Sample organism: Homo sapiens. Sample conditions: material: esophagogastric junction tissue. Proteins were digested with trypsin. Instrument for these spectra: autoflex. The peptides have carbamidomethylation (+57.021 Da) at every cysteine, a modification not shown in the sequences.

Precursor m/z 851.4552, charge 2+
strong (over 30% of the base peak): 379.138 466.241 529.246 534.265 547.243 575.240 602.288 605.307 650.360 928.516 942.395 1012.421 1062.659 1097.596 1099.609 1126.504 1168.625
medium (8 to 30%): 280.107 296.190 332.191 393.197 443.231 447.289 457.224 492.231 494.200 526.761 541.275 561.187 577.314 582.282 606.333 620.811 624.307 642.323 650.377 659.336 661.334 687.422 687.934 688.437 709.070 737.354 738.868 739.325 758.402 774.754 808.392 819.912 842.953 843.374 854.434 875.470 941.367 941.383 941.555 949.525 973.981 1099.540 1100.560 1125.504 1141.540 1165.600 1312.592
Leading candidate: no confident match